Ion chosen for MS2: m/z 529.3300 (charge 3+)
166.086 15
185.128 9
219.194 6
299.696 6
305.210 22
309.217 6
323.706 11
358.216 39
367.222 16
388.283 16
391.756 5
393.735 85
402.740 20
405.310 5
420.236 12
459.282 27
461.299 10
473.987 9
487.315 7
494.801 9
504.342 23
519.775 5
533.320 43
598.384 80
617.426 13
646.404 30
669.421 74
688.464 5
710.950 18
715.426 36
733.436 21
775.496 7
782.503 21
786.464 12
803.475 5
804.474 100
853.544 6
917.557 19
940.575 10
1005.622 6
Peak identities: 804.474 = b5 | 598.384 = y2 | 669.421 = y3 | 533.320 = b2 | 715.426 = b4-H2O | 646.404 = b3 | 504.342 = int(AK(itraq8)) | 305.210 = cleaved tag | 782.503 = y4 | 733.436 = b4 | 917.557 = b6 | 710.950 = b8++ | 166.086 = y1 | 617.426 = int(LAK(itraq8)) | 786.464 = b5-H2O | 420.236 = b1 | 940.575 = y6 | 185.128 = int(AL) | 853.544 = y5 | 299.696 = y2++ | 688.464 = int(ALAK(itraq8)) | 391.756 = y4++
Assignment: (itraq8)-DLLSALAK(itraq8)F
Est. probability: 99%
PTMs: an iTRAQ 8-plex tag on the N-terminus and an iTRAQ 8-plex tag on K8
Formula: C60[13C]14H124N16[15N]2O19
Calculated mass: 1584.9701 Da
Mass error: -1.2 ppm
Matched intensity: 67%
Bond coverage: 8 of 8
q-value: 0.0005
Protein match: Replication protein A subunit (PTTT1_LOCUS14788, A0A8J9TIH4)
Location: 487-495
Organism: Phaeodactylum tricornutum
Observed mass: 1584.968 Da
Stretches of unproven order: none

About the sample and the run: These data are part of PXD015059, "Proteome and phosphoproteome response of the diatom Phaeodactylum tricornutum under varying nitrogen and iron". Sample source (organism): Phaeodactylum tricornutum. Digested with trypsin. Acquired on LTQ Orbitrap Velos.